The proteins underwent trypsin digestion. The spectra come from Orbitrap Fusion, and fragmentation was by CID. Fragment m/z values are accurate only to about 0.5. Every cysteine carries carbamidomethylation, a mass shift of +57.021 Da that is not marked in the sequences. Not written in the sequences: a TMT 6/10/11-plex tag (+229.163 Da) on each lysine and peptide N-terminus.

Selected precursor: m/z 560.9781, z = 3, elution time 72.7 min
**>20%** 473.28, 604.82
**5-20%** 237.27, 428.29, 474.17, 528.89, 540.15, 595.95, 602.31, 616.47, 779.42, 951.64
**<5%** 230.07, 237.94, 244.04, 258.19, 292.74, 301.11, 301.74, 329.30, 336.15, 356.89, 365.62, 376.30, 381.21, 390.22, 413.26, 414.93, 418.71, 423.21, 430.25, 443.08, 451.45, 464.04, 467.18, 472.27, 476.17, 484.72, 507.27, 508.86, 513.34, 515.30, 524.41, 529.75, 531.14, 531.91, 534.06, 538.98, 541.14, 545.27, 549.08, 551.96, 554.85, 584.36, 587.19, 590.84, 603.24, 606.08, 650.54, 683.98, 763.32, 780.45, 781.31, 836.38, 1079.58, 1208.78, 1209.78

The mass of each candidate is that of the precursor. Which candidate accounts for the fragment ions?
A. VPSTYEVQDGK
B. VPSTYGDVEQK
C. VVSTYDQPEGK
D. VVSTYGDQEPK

Answer D: VVSTYGDQEPK. The matched b and y ions number 5 for A, 5 for B, 7 for C and 17 for D.

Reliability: 0.99
Identified fragments: 604.82: b9^2+; 473.28: y2; 595.95: b9-H2O^2+; 237.27: y2^2+; 540.15: b8^2+; 779.42: b5; 474.17: y2 M+1; 602.31: y3; 428.29: b2; 616.47: b4; 836.38: b6; 376.30: y1; 476.17: b7^2+; 365.62: y4^2+; 301.74: y3^2+; 390.22: b5^2+; 515.30: b3; 1079.58: b8; 780.45: b5 M+1; 603.24: y3 M+1